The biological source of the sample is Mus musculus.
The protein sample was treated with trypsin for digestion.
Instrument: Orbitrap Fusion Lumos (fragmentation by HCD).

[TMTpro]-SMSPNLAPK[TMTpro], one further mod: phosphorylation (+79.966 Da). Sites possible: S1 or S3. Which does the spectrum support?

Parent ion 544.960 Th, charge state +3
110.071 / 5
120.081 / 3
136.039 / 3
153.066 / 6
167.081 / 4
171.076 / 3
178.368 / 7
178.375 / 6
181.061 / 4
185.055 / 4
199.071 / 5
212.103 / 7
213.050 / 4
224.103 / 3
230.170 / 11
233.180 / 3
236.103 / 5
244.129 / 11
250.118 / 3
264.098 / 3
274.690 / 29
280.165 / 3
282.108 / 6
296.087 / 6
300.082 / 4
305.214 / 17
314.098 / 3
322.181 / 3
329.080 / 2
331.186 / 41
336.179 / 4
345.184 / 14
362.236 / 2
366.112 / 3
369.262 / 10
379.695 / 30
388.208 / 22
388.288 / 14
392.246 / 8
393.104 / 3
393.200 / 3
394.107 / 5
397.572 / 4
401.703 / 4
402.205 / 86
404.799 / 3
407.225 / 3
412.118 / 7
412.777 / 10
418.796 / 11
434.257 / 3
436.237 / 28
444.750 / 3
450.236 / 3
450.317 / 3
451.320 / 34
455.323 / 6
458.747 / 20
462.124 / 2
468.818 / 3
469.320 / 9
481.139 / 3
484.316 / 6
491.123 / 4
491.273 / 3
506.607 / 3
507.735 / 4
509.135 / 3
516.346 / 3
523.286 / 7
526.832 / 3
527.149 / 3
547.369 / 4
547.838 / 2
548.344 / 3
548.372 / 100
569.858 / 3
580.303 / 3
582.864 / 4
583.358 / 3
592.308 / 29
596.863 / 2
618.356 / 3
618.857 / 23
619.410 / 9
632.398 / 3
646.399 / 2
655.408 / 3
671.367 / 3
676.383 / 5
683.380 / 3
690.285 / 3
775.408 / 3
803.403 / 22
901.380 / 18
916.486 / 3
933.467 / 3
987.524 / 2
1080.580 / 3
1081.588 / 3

It is S3, and not S1, that fits b1 at 392.246 and b2 at 523.286. The modification resides on S3; written in full, [TMTpro]-SMS[Phospho]PNLAPK[TMTpro].

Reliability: 99%
Interpreted peaks:
451.320 y1
548.372 y2
274.690 y2++
619.410 y3
392.246 b1
523.286 b2
690.285 b3
901.380 b5
592.308 b3-H3PO4
803.403 b5-H3PO4
916.486 b6-H3PO4
987.524 b7-H3PO4
305.214 tag ion